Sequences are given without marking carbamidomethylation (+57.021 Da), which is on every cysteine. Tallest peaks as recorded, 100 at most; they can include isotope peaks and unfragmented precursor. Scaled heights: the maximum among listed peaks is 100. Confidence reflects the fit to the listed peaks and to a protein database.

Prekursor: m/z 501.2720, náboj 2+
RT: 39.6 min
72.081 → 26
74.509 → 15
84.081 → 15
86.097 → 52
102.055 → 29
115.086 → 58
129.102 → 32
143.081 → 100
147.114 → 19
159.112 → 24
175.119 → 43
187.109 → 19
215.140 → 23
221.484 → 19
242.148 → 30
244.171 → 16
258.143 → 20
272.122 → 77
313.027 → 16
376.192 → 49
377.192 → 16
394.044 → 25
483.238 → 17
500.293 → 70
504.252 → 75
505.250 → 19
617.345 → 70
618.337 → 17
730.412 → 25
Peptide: AAEIIQSNR [very strong, 99%]
Elemental formula: C41H72N14O15 | Bonds covered: 6 of 8 | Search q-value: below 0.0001 | Protein: ATP-dependent zinc metalloprotease FtsH (ftsH, O69076) | Location: 590-598 | Species: Streptococcus pneumoniae | Order taken from the database: S7-N8
Explained peaks: 86.097 = immonium L/I, 102.055 = immonium E, 115.086 = a_2, 143.081 = b_2, 175.119 = y_1, 242.148 = int. IQ, 272.122 = b_3, 376.192 = y_3, 377.192 = y_3 isotope, 504.252 = y_4, 617.345 = y_5, 730.412 = y_6

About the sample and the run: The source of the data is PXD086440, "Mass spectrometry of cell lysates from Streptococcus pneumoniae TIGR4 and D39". Species listed for the study: Streptococcus pneumoniae TIGR4 and Streptococcus pneumoniae D39. Filtered lysates separated on Superdex 75 SEC; fractions 4-5 concentrated (10 kDa cutoff), run on 12% SDS-PAGE, Coomassie-stained bands excised and trypsin-digested; LC-MS/MS on Q Exactive HF. Protein cleavage by trypsin. Instrument = Q Exactive HF.